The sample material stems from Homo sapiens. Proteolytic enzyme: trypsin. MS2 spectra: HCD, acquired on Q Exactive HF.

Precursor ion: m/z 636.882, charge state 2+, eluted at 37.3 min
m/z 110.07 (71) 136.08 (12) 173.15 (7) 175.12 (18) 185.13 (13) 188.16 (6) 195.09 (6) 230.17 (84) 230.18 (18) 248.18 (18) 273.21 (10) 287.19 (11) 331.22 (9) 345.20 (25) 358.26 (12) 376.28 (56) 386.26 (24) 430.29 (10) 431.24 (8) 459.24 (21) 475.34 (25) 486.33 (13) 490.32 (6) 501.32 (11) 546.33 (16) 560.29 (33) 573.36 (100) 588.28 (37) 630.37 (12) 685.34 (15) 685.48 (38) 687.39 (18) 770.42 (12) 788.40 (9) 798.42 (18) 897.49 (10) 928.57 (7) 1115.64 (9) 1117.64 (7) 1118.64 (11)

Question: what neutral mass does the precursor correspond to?
Neutral mass = 2 × (m/z − 1.00728) = 1271.749 Da.

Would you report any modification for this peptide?
Modified: yes (a TMT 6/10/11-plex tag on the N-terminus and a TMT 6/10/11-plex tag on K7).

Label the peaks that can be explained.
376.28 (y1 +K(tmt)), 475.34 (y2 +V), 685.48 (y4 +PI), 928.57 (y6 +NE), 345.20 (b1 +(tmt)-D), 459.24 (b2 +N), 588.28 (b3 +E), 685.34 (b4 +P), 798.42 (b5 +I), 897.49 (b6 +V), 358.26 (y1-H2O), 431.24 (a2), 560.29 (a3), 770.42 (a5), 230.17 (tag ion)

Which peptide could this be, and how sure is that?
1) (tmt)-DNEPIVK(tmt) [99%]

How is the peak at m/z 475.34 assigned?
m/z 475.34 is assigned as y2, that is, the last 2 residues (VK), charge 1+.

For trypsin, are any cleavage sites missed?
No.